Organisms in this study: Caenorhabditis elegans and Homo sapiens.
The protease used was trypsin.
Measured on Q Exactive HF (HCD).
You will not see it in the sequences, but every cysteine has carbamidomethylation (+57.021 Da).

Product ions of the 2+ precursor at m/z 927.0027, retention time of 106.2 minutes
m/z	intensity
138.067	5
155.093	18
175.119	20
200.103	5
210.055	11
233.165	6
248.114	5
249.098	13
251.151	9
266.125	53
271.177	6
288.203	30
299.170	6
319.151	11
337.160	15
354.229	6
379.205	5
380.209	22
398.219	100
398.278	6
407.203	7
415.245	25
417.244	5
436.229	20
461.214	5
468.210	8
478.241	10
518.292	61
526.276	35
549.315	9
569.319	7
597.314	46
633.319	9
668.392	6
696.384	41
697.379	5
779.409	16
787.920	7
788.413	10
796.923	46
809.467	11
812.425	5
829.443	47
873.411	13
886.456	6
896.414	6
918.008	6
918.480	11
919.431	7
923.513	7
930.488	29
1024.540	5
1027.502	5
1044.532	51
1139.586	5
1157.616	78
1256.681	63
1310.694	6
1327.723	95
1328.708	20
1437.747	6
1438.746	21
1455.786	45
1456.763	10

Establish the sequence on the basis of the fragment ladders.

Precursor at m/z 927.0027 and 2+, hence neutral mass 1851.991 Da.

y series, read from the C-terminus, starting from water plus a proton (19.018):
y1 175.119: +156.101 = R
y2 288.203: +113.084 = L/I
y3 417.244: +129.041 = E
y4 518.292: +101.048 = T
y5 633.319: +115.027 = D
y7 829.443: +196.124 = possibly P + V (order not shown)
y8 930.488: +101.045 = T
y9 1044.532: +114.044 = N
y10 1157.616: +113.084 = L/I
y11 1256.681: +99.065 = V
y12 1327.723: +71.042 = A
y13 1455.786: +128.063 = Q
MH+ - last y ion: 397.21 = a gap (residues unknown)

b series read N-terminus first; origin at a proton (1.007):
b ion 398.219: +397.212 = a gap (residues unknown)
b ion 526.276: +128.057 = Q
b ion 597.314: +71.038 = A
b ion 696.384: +99.070 = V
b ion 809.467: +113.083 = L/I
b ion 923.513: +114.046 = N

That gives <gap 397.212>QAVLNT<gap 196.124>DTELR; these steps do not settle the rest. Mass does not tell L from I, so L stands for either.

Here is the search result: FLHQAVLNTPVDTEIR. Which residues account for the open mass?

397.212 Da is FLH, whose residues add up to 397.211.
196.124 Da is PV, whose residues add up to 196.121.
Peptide mass: 1851.984 Da (calculated).

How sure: 0.99
Fragment assignments: y1 at 175.119, y2 at 288.203, y3 at 417.244, y4 at 518.292, y5 at 633.319, y7 at 829.443, y8 at 930.488, y9 at 1044.532, y10 at 1157.616, y11 at 1256.681, y12 at 1327.723, y13 at 1455.786, y14++ at 796.923, b3 at 398.219, b4 at 526.276, b5 at 597.314, b6 at 696.384, b7 at 809.467, b8 at 923.513, y2-NH3 at 271.177, y9-NH3 at 1027.502, y12-NH3 at 1310.694, y13-NH3 at 1438.746, y14-H2O++ at 787.920, y14-NH3++ at 788.413, b3-H2O at 380.209, a2 at 233.165, a5 at 569.319, a6 at 668.392, prec-NH3++ at 918.480, int(QA) at 200.103, int(LH) at 251.151, int(HQ) at 266.125, int(QAV) at 299.170, int(HQA) at 337.160, int(HQAV) at 436.229